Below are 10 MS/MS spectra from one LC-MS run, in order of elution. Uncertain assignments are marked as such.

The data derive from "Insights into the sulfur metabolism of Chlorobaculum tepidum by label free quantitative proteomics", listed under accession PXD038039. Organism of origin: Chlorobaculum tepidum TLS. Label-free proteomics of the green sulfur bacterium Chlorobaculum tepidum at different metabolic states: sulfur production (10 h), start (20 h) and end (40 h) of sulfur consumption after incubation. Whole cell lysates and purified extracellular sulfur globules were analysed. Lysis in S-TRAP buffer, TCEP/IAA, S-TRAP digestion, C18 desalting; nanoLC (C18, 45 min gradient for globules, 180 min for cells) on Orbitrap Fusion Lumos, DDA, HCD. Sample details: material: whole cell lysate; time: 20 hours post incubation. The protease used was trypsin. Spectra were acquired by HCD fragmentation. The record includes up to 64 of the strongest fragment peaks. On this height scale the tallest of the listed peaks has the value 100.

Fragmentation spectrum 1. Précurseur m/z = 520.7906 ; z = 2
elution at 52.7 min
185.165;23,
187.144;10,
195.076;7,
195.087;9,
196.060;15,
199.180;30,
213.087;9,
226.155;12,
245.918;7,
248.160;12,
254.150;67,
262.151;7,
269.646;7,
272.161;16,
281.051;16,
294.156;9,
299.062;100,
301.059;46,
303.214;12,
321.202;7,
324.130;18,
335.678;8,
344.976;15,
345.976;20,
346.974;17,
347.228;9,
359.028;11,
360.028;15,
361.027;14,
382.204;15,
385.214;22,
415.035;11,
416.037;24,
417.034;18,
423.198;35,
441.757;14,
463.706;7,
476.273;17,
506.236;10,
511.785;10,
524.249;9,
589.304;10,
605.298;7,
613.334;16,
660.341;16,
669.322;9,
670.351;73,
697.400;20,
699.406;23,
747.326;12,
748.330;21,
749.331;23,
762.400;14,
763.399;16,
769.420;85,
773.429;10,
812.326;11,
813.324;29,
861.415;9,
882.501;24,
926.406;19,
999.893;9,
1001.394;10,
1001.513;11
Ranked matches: not identified

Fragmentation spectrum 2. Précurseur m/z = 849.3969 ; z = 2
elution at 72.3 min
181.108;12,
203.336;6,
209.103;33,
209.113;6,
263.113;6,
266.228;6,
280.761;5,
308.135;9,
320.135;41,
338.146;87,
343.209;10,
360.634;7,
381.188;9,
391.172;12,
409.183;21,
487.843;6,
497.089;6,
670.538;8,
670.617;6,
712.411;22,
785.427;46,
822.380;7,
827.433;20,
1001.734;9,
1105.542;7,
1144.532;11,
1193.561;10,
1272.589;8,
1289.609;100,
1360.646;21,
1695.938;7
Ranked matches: {"EAHAPSYDDLANAPAR": 0.90}
Bond coverage: 5 of 15
Protein match: Alpha-amylase family protein (CT0304, Q8KFM2)
Fragment matches:
- y3, 343.209
- y7, 712.411
- y8, 827.433
- y12, 1289.609
- y13, 1360.646
- b3, 338.146
- b4, 409.183
- y12-NH3, 1272.589
- b3-H2O, 320.135
- b4-H2O, 391.172
- a4, 381.188
- int AH-CO, 181.108
- int AH, 209.103

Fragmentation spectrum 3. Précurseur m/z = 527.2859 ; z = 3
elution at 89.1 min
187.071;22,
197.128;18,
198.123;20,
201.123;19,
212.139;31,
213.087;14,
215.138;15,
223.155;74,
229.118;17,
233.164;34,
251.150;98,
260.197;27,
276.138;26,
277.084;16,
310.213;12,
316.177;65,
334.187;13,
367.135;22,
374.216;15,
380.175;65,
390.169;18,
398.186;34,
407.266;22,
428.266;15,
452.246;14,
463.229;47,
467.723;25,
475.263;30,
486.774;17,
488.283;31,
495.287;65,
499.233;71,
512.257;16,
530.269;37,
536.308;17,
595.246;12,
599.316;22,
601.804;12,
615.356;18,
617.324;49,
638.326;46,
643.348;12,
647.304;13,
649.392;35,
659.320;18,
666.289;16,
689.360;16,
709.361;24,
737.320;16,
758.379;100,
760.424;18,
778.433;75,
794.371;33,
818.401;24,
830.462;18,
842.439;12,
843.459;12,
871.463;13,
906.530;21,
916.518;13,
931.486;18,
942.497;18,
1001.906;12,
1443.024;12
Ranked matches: not identified
Seems to contain ions of: M[Oxidation]KELEFLK (2+), giving y2 260.197, b2 276.138, y3 407.266, y4 536.308, b5 647.304, y5 649.392, y6 778.433, b6 794.371, y7 906.530

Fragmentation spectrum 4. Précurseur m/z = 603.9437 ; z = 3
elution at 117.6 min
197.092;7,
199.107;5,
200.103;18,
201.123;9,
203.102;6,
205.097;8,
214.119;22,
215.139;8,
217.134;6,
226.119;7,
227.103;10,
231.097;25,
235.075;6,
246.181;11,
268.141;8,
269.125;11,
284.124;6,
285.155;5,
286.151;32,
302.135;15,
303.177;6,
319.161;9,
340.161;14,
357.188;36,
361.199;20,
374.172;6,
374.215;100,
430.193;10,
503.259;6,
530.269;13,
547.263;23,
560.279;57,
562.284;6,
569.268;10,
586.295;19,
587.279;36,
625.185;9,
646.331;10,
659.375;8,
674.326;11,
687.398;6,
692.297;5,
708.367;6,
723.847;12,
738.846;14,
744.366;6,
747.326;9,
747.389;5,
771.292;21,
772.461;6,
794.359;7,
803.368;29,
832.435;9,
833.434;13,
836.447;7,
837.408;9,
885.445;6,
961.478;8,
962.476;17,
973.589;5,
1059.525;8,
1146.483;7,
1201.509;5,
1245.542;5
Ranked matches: {"GFEEEREWTVGEWR": 0.99}
Bond coverage: 6 of 13
Protein match: Lipoprotein, putative (CT0872, Q8KE20)
Fragment matches:
- y2, 361.199
- y4, 547.263
- y5, 646.331
- y10^2+, 674.326
- y11^2+, 738.846
- y12^2+, 803.368
- b2, 205.097
- y12-H2O^2+, 794.359
- b9-H2O, 1146.483

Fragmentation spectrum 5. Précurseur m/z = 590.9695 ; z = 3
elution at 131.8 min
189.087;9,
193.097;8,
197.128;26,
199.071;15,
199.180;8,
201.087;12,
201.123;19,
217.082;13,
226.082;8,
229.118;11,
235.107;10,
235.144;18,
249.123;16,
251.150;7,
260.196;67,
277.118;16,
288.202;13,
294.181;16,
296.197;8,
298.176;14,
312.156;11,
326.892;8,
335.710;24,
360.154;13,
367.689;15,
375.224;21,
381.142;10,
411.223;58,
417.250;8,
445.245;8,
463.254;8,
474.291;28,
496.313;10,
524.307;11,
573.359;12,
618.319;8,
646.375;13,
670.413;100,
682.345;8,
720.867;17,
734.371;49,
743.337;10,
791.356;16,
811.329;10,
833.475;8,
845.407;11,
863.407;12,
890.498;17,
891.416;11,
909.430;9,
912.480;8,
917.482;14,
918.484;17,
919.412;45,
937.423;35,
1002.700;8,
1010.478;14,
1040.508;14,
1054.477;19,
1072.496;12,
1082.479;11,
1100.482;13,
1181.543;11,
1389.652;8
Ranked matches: none found

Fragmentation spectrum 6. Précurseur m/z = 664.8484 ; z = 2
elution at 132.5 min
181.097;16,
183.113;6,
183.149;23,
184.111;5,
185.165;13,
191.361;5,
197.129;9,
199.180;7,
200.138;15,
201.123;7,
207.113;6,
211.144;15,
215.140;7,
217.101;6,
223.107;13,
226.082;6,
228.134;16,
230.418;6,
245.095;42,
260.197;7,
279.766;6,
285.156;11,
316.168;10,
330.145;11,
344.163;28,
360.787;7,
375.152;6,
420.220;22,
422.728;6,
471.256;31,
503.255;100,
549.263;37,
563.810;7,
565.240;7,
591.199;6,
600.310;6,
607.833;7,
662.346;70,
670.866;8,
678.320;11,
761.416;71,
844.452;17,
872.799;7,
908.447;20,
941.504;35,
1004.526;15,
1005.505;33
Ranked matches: none found

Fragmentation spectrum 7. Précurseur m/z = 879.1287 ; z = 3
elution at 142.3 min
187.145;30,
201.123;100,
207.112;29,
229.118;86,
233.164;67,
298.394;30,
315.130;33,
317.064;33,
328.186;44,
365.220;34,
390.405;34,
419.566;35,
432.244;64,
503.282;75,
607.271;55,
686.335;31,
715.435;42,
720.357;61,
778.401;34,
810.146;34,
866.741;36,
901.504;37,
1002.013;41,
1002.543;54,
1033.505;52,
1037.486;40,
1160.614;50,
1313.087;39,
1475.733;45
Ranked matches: {"DIVIKEGEYISIDGTTGEVIAGEVK": 0.90}
Bond coverage: 8 of 24
Protein match: Pyruvate, phosphate dikinase (ppd, Q8KBV0)
Fragment matches:
- y4, 432.244
- y5, 503.282
- y7, 715.435
- y9, 901.504
- y10, 1002.543
- b2, 229.118
- b3, 328.186
- b10, 1160.614
- a2, 201.123

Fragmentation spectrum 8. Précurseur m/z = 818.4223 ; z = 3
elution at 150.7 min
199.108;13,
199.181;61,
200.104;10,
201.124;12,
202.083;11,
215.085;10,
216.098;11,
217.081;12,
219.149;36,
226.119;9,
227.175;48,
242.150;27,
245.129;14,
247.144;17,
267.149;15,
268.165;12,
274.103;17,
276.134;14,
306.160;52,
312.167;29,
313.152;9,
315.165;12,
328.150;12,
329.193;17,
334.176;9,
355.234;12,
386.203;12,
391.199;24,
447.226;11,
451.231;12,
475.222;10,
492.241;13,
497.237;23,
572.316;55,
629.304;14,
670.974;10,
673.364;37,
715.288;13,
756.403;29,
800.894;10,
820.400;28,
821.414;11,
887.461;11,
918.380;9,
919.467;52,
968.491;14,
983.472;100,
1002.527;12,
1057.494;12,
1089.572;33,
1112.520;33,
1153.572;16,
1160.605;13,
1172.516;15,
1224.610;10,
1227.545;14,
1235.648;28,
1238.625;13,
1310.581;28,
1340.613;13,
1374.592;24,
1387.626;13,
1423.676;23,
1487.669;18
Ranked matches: {"ILLQASNLLIM[Oxidation]DEPTNHLDMR": 0.90}
Bond coverage: 8 of 20
Protein match: ABC transporter, ATP-binding protein (CT0375, Q8KFF2)
Fragment matches:
- y2, 306.160
- y8, 983.472
- y8^2+, 492.241
- y9, 1112.520
- y10, 1227.545
- y11, 1374.592
- y12, 1487.669
- y18^2+, 1057.494
- b2, 227.175
- y11-CH4SO, 1310.581
- y12-CH4SO, 1423.676
- a2, 199.181
- int PTN, 313.152
- int SNL, 315.165
- int EPT, 328.150
- int LLQ, 355.234
- int ASNL, 386.203
Apparently also in the isolation window: VFSEGSFPTEFAGIYM[Oxidation]TPAQTR (3+), giving b2 247.144, b3 334.176, y5 572.316, y6 673.364, y7 820.400, y10 1153.572, y11 1224.610

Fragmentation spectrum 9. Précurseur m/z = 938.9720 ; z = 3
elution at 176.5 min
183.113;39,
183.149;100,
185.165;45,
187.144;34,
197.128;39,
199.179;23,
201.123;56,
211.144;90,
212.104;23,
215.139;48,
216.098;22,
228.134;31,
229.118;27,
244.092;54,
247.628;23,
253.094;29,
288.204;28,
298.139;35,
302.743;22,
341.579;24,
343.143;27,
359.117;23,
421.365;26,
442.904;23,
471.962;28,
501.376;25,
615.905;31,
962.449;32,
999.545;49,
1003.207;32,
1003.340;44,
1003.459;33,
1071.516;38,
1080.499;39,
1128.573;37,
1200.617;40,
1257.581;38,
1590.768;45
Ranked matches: no confident match

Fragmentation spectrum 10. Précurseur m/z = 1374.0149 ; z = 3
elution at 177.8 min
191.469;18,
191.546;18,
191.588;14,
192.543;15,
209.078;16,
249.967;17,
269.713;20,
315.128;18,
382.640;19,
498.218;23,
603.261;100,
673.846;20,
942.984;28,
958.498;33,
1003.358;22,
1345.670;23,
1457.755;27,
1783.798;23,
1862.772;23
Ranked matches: {"FAGVAQALAEKEELINAELIAAQGSPVDIGGYYQPDDEK": 0.60}
Fragment matches:
- y5, 603.261
- b10, 958.498
- b14, 1457.755
- b18^2+, 942.984
- int NAE, 315.128